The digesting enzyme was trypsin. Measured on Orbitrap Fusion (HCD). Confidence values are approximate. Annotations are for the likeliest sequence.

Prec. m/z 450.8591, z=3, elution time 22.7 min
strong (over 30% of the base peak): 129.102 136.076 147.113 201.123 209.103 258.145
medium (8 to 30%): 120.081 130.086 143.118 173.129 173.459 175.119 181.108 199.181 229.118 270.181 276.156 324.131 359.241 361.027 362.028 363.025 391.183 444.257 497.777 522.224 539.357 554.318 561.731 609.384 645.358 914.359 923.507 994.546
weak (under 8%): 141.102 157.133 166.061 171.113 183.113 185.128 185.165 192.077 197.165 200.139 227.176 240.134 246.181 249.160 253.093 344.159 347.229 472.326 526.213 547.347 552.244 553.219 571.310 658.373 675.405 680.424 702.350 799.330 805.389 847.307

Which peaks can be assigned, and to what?
- 129.102: y1-18
- 130.086: y1-17
- 136.076: imm Y
- 147.113: y1
- 201.123: a2
- 229.118: b2
- 258.145: y2-18
- 276.156: y2
- 324.131: int. AHD
- 391.183: y3
- 522.224: y4
- 526.213: y8(2+)
- 552.244: b5
- 553.219: y9-17(2+)
- 561.731: y9(2+)
- 799.330: y6
- 914.359: y7

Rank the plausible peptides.
DLAHDYNMDEK (99%)
Apparently also in the isolation window: KIIADQAHLLAR [z=3] - y1 175.119, y3 359.241, y4 472.326, y5 609.384, y6 680.424, y8 923.507, y9 994.546